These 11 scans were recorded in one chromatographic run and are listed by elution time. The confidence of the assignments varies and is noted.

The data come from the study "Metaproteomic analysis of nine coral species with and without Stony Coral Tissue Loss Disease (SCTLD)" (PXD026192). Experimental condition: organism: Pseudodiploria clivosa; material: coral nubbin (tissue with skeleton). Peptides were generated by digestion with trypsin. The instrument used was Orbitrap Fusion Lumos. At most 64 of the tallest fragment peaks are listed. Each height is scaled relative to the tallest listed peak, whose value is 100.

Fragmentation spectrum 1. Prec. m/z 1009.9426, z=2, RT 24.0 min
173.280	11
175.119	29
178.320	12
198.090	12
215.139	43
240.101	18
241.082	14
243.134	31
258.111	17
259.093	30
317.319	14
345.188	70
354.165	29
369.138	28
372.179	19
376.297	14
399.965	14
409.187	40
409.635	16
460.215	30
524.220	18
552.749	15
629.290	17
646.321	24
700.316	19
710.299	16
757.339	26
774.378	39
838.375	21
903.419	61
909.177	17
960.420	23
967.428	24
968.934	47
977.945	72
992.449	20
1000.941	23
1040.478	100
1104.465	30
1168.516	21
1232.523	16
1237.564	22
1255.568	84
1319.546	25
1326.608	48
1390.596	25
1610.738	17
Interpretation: ELEEQASQHEQSVN(deam)SM(ox)R
Match confidence: 99%
PTMs: deamidation on N14 and oxidation on M16
Elemental formula: C79H127N25O35S
Error: +2.9 ppm
Bond coverage: 11 of 16
Assigned peaks: 175.12 y1, 215.14 a2, 243.13 b2, 345.19 y3-CH4SO, 354.17 b3-H2O, 372.18 b3, 409.19 y3, 460.22 y4-CH4SO, 524.22 y4, 552.75 y9^2, 700.32 b6, 774.38 y7-CH4SO, 838.38 y7, 903.42 y8-CH4SO, 967.43 y8, 977.95 parent-CH4SO^2, 1000.94 parent-H2O^2, 1040.48 y9-CH4SO, 1104.47 y9, 1232.52 y10, 1255.57 y11-CH4SO, 1319.55 y11, 1326.61 y12-CH4SO, 1390.60 y12

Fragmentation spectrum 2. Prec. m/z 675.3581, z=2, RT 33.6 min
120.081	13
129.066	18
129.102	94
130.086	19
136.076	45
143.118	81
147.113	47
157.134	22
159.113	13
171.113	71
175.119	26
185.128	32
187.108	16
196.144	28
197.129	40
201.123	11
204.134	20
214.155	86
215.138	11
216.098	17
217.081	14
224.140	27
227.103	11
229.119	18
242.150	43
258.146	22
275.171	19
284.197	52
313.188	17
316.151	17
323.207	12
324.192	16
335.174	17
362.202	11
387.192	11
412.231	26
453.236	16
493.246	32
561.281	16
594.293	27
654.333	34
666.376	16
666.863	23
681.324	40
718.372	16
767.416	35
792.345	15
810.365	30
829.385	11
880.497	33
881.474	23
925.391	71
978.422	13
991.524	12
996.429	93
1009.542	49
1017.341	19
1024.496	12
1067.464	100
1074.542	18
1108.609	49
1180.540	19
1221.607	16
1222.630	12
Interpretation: KFEVQLQN(deam)SQK
Match confidence: 65%
Close rivals: KFEVQLQ(deam)NSQK (25%)
Localization is not certain.
Assigned peaks (top candidate): 120.08 imm. F, 129.10 y1-H2O, 130.09 y1-NH3, 147.11 y1, 258.15 y2-NH3, 275.17 y2, 362.20 y3, 718.37 y6, 1074.54 y9, 1221.61 y10

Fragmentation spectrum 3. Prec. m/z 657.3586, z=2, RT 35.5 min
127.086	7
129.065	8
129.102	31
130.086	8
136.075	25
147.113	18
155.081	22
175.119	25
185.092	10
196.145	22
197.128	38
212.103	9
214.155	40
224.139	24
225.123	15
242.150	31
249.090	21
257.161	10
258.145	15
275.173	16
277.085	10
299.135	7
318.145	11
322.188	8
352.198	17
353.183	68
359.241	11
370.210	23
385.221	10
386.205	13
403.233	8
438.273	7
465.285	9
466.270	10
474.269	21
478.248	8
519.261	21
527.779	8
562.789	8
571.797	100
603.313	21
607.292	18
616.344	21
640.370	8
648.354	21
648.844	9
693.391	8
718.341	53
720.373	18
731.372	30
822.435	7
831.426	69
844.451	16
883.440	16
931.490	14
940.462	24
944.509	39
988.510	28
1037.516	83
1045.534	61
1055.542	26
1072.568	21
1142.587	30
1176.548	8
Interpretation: none found

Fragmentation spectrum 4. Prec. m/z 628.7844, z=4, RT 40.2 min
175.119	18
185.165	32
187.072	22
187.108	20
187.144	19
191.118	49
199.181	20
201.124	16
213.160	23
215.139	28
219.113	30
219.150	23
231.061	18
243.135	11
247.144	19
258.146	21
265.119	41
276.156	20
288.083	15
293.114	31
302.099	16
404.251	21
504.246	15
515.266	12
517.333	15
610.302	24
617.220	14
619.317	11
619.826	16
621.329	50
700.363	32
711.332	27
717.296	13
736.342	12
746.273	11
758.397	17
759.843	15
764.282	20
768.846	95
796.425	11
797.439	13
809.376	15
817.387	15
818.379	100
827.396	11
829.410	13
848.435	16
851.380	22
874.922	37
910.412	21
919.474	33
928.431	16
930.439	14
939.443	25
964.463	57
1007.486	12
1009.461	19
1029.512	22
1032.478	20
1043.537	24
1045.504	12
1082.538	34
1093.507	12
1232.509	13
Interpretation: FADDGEELVN(deam)SN(deam)HYASDEIKEK
Match confidence: 99%
PTMs: deamidation on N10 and deamidation on N12
Elemental formula: C107H158N26O44
Error: +6.3 ppm
Bond coverage: 14 of 21
Assigned peaks: 185.17 int. LV-CO, 187.07 int. AD, 191.12 a2, 213.16 int. LV, 215.14 int. EL-CO, 219.11 b2, 231.06 int. DD, 243.14 int. EL, 258.15 y2-H2O, 276.16 y2, 288.08 int. DDG, 302.10 int. ADD, 404.25 y3, 517.33 y4, 610.30 y10^2, 617.22 b6-H2O, 711.33 y12^2, 759.84 y13-H2O^2, 764.28 b7, 768.85 y13^2, 809.38 y14-H2O^2, 818.38 y14^2, 848.44 y7, 874.92 y15^2, 919.47 y8, 930.44 y16-H2O^2, 939.44 y16^2, 1032.48 y18^2, 1082.54 y9

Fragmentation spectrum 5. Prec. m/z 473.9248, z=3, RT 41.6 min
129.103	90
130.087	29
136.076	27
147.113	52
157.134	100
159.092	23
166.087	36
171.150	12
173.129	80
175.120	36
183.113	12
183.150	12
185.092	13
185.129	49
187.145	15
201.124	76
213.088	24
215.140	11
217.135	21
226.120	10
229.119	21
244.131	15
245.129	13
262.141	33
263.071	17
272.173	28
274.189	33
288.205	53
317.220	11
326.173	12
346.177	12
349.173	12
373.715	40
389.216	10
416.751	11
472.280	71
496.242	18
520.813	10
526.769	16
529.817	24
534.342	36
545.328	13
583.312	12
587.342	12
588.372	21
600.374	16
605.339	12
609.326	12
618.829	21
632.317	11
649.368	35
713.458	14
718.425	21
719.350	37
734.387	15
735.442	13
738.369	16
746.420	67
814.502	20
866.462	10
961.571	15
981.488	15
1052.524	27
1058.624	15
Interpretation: unassigned

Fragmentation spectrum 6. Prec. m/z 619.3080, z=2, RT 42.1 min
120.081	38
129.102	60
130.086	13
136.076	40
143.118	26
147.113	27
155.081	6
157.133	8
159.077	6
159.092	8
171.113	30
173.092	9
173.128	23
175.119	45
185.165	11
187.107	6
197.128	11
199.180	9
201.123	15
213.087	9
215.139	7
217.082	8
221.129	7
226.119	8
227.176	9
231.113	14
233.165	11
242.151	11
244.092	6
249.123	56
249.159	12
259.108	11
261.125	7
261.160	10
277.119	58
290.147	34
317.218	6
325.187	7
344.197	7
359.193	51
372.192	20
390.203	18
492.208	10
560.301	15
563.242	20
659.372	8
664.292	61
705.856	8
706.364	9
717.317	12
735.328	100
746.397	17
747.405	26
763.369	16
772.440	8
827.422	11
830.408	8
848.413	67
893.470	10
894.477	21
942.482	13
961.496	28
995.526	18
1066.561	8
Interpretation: EFLLATASN(deam)DR
Match confidence: 98%
PTMs: deamidation on N9
Elemental formula: C53H84N14O20
Error: +2.3 ppm
Bond coverage: 8 of 10
Assigned peaks: 120.08 imm. F, 155.08 int. AT-H2O, 159.08 int. AS, 173.09 int. AT, 175.12 y1, 199.18 int. LL-CO, 227.18 int. LL, 233.17 int. FL-CO, 249.12 a2, 259.11 b2-H2O, 261.16 int. FL, 277.12 b2, 290.15 y2, 372.19 b3-H2O, 390.20 b3, 492.21 y4, 563.24 y5, 664.29 y6, 717.32 y7-H2O, 735.33 y7, 830.41 y8-H2O, 848.41 y8, 961.50 y9

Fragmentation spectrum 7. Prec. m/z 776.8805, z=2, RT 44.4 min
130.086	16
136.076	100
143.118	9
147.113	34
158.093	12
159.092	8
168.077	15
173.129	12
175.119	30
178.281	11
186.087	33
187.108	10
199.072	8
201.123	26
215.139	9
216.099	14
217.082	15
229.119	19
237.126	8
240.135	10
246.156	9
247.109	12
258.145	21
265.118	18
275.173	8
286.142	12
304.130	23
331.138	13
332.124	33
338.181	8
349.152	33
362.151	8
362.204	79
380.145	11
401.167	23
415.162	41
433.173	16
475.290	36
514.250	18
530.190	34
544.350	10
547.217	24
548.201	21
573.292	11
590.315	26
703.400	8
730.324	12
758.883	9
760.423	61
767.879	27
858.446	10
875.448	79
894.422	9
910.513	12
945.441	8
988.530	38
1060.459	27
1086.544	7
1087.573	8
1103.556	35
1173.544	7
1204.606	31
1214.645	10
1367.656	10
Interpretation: QGYTN(deam)VDALDISQK
Match confidence: 99%
PTMs: deamidation on N5
Elemental formula: C66H105N17O26
Error: +3.1 ppm
Bond coverage: 10 of 13
Assigned peaks: 130.09 y1-NH3, 136.08 imm. Y, 147.11 y1, 158.09 a2, 168.08 b2-H2O, 173.13 int. IS-CO, 186.09 b2, 199.07 int. TN(deam)-H2O, 201.12 int. IS, 216.10 int. SQ, 217.08 int. TN(deam), 229.12 int. LD, 247.11 int. YT-H2O, 258.15 y2-NH3, 265.12 int. YT, 275.17 y2, 286.14 int. VDA, 331.14 b3-H2O, 332.12 b3-NH3, 349.15 b3, 362.20 y3, 380.15 int. YTN(deam), 401.17 int. N(deam)VDA, 433.17 b4-NH3, 475.29 y4, 547.22 b5-H2O, 548.20 b5-NH3, 573.29 y5-NH3, 590.32 y5, 703.40 y6, 767.88 parent-H2O^2, 945.44 b9-H2O, 988.53 y9, 1060.46 b10-H2O, 1086.54 y10-NH3, 1103.56 y10, 1173.54 b11-H2O, 1204.61 y11, 1367.66 y12

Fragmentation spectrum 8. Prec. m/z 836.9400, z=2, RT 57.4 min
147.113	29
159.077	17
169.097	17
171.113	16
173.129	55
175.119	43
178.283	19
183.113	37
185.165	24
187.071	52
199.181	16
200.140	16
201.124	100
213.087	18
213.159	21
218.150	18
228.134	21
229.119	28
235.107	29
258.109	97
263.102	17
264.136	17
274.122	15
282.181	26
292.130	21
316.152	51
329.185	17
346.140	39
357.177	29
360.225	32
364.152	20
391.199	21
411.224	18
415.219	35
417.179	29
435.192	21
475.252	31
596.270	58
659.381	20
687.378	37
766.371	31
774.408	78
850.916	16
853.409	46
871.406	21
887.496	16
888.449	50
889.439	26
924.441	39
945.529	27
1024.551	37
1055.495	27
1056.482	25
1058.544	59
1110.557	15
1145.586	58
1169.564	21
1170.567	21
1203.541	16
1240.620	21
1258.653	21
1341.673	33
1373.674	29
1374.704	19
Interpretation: VTVDLSGINN(deam)ALDAAAK
Match confidence: 95%
PTMs: deamidation on N10
Elemental formula: C71H121N19O27
Error: -1.5 ppm
Bond coverage: 12 of 16
Assigned peaks: 147.11 y1, 173.13 a2, 183.11 b2-H2O, 200.14 y2-H2O, 201.12 b2, 218.15 y2, 258.11 int. DAA, 282.18 b3-H2O, 316.15 int. TVD, 360.23 y4, 415.22 b4, 475.25 y5, 659.38 y7, 774.41 y8, 871.41 y9-NH3, 888.45 y9, 1058.54 y11, 1145.59 y12, 1258.65 y13, 1373.67 y14

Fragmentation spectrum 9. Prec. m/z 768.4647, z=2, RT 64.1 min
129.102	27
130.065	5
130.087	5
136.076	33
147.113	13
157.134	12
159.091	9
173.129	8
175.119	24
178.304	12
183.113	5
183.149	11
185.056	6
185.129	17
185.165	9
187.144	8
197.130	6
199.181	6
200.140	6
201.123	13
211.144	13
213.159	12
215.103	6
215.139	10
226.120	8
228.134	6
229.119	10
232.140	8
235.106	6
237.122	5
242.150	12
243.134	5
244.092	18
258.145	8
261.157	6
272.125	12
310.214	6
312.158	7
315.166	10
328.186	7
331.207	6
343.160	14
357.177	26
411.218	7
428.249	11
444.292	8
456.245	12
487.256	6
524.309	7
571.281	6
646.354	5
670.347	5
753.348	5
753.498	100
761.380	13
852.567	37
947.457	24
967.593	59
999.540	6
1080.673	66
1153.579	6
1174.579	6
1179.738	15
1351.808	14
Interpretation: unknown

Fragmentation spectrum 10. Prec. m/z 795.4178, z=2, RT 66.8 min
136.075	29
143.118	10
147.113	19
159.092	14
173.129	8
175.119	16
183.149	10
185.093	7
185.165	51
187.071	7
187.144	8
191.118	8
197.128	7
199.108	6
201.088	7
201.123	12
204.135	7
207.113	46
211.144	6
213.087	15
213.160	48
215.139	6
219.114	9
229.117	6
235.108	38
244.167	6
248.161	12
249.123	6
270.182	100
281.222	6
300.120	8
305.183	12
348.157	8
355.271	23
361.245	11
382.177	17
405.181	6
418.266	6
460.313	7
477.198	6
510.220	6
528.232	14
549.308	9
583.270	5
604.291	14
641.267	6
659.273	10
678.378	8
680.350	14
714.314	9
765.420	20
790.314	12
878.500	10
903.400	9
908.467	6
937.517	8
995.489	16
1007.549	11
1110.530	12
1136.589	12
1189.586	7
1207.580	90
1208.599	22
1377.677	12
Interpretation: LVGLPDALDM(ox)MLTGK
Match confidence: 95%
PTMs: oxidation on M10
Elemental formula: C69H120N16O22S2
Error: +0.4 ppm
Bond coverage: 10 of 14
Assigned peaks: 147.11 y1, 183.15 int. LP-CO, 185.09 int. PD-CO, 185.17 a2, 187.07 int. DA, 187.14 int. LT-CO, 197.13 int. LT-H2O, 201.12 int. LD-CO, 204.14 y2, 211.14 int. LP, 213.09 int. PD, 213.16 b2, 215.14 int. LT, 229.12 int. LD, 270.18 b3, 305.18 y3, 418.27 y4, 549.31 y5, 604.29 y11^2, 659.27 int. PDALDM(ox), 995.49 y9, 1110.53 y10, 1207.58 y11, 1377.68 y13

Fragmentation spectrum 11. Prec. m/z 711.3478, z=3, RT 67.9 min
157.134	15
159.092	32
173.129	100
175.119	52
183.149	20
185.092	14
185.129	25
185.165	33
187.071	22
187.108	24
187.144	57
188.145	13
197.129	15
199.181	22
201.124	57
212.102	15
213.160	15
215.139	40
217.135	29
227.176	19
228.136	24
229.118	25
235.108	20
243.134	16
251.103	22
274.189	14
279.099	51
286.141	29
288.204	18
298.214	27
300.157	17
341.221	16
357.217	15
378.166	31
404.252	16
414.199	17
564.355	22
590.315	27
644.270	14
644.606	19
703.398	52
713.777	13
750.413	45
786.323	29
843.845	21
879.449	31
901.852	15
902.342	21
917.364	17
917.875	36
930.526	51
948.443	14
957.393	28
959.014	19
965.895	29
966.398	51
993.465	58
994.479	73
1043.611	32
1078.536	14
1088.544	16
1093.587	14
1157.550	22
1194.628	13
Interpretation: VADVIEEAFYDEGEYIIR isolated at M+1
Match confidence: 90%
PTMs: none
Elemental formula: C97H143N21O33
Bond coverage: 8 of 17
Assigned peaks: 175.12 y1, 286.14 b3, 288.20 y2, 564.36 y4, 750.41 y6, 879.45 y7, 994.48 y8, 1157.55 y9